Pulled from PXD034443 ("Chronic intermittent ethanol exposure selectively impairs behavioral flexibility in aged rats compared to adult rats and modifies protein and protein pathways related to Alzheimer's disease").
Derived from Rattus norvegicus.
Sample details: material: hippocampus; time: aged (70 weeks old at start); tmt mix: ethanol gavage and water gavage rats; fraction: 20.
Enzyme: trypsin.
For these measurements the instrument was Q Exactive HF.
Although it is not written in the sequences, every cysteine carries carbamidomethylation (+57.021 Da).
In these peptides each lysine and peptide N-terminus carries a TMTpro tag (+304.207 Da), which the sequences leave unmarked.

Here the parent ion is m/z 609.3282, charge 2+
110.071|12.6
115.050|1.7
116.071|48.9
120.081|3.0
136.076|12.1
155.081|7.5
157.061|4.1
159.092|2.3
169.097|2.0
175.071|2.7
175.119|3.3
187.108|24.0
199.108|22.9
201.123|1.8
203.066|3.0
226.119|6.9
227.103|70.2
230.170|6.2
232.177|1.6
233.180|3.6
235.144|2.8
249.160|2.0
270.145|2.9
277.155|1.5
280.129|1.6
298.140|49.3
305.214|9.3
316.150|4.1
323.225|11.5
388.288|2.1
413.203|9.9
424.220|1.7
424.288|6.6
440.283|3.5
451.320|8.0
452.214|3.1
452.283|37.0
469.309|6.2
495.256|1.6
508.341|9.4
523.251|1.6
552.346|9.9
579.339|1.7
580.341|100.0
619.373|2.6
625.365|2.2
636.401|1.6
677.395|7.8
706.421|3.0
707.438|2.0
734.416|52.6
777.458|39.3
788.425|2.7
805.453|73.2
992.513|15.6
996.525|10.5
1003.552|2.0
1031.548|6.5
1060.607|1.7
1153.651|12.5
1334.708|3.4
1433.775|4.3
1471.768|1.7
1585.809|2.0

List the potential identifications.
FQPGAPEAP
Posterior probability: 99%
Other candidates: n/a

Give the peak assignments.
y1 = 116.07, y2 = 187.11, y3 = 316.15, y4 = 413.20, b1 = 452.28, b2 = 580.34, b3 = 677.40, b4 = 734.42, b5 = 805.45, b7 = 1031.55, y2-18 = 169.10, y3-18 = 298.14, y6-18 = 523.25, b5-17 = 788.43, a1 = 424.29, a2 = 552.35, a4 = 706.42, a5 = 777.46, a7 = 1003.55, int. PG = 155.08, int. PE-28 = 199.11, int. QP = 226.12, int. PE = 227.10, int. PGAPE = 452.21, Imm-F = 120.08, whole tag = 305.21